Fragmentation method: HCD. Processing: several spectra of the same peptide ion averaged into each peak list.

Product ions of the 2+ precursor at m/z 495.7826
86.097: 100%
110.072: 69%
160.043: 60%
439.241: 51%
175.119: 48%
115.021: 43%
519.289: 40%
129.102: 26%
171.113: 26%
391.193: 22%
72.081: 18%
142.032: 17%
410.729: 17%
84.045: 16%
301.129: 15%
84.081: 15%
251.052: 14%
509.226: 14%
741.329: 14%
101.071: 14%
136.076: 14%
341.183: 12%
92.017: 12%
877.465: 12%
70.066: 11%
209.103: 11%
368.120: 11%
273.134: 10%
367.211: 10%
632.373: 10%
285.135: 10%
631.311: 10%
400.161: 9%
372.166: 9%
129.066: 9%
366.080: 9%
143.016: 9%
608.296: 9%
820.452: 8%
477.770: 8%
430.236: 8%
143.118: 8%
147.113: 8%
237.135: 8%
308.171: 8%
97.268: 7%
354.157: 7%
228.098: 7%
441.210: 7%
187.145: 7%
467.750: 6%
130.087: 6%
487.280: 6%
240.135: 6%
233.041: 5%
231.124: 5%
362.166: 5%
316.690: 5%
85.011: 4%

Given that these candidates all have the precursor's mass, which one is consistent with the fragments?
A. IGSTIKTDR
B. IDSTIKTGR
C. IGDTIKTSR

Choice A (IGSTIKTDR).

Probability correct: 99%
Fragment assignments: 84.081 -> K-NH3 immonium, 86.097 -> L/I immonium, 143.118 -> a2, 171.113 -> b2, 175.119 -> y1, 240.135 -> b3-H2O, 316.690 -> y5²⁺, 341.183 -> b4-H2O, 367.211 -> y6²⁺, 391.193 -> y3, 410.729 -> y7²⁺, 430.236 -> y8-H2O²⁺, 439.241 -> y8²⁺, 519.289 -> y4, 632.373 -> y5, 820.452 -> y7, 877.465 -> y8